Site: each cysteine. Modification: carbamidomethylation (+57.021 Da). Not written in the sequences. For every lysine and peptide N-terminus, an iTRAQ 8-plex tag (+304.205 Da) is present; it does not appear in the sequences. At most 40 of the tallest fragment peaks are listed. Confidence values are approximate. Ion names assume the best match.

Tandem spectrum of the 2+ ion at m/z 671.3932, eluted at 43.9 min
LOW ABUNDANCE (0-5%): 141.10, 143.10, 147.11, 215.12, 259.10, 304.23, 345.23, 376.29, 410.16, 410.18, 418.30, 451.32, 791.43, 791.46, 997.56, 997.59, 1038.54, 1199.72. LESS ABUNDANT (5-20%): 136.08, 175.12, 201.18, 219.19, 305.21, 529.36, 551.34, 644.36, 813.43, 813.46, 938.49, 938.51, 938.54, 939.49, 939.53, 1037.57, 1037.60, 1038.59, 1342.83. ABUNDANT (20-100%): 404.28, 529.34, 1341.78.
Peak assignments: y1 175.12; y3 345.23; y5 529.34; y6 644.36; y7 791.43; y8 938.51; b1 404.28; b2 551.34; b4 813.43; b6 997.56; y2-NH3 215.12; a1 376.29; parent 1341.78; intact tag 305.21
Best hit: VFFDIAIGR
Probability correct: 0.99
Formula: C57[13C]7H100N15[15N]O15; Calculated monoisotopic mass: 1340.7759 Da; Error: -3.0 ppm; Intensity explained: 57%; Bonds covered: 6 of 8; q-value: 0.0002; Taxon: Arachis hypogaea; Order not fixed by the main ion series: I5-A6, I7-G8

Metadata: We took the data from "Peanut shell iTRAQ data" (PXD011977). The sample material stems from Arachis hypogaea. The protease used was trypsin. Instrument of acquisition: TripleTOF 5600.